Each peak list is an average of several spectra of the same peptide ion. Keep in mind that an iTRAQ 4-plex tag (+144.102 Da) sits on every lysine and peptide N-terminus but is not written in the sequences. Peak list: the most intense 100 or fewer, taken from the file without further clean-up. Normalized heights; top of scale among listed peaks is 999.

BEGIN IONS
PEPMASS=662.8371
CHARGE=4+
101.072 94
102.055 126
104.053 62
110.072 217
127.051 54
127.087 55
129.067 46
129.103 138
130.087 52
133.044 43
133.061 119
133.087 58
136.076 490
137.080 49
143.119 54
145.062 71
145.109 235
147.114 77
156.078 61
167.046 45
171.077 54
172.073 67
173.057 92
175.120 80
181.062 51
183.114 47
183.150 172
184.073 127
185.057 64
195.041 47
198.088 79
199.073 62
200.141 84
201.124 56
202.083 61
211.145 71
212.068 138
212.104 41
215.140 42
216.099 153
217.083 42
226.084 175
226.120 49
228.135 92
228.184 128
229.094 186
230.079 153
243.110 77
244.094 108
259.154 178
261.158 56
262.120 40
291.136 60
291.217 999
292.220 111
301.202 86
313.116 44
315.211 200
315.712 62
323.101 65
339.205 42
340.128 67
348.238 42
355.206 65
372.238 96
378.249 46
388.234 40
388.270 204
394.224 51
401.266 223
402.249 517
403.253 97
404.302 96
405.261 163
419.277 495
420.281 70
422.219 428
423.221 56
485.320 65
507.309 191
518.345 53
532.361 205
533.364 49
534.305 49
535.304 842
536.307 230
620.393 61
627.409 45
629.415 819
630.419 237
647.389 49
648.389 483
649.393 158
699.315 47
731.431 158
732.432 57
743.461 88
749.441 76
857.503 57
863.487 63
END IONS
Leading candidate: NYLLTNNGNENTGNQNNPIQK (99%)
Modifications: only the fixed ones | Monoisotopic mass: 2647.3194 Da | Backbone bonds with an ion: 12 of 20
Peak assignments: y1 +K (291.217); y2 +Q (419.277); y3 +I (532.361); y4 +P (629.415); y4^2 (315.211); y5 +N (743.461); y6 +N (857.503); b1 +N (259.154); b2 +Y (422.219); b3 +L (535.304); b4 +L (648.389); b5 +T (749.441); b6 +N (863.487); y2-H2O (401.266); y2-NH3 (402.249); b5-H2O (731.431); a2 (394.224); a3 (507.309); a4 (620.393); internal NG (172.073); internal PI-CO (183.150); internal TN-H2O (198.088); internal PI (211.145); internal NP (212.104); internal LT (215.140); internal TN (216.099); internal NE-H2O (226.084); internal NN (229.094); internal NQ (243.110); internal NE (244.094); internal PIQ (339.205); immonium Q (101.072); immonium E (102.055); immonium Y (136.076); cleaved tag (145.109); immonium Y iso1 (137.080); y1 iso1 (292.220); y4^2 iso1 (315.712); y2-NH3 iso1 (403.253); y2 iso1 (420.281); b2 iso1 (423.221); y3 iso1 (533.364); b3 iso1 (536.307); y4 iso1 (630.419); b4 iso1 (649.393); b5-H2O iso1 (732.432)

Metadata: This one is from Plasmodium falciparum. The fragments were produced by HCD.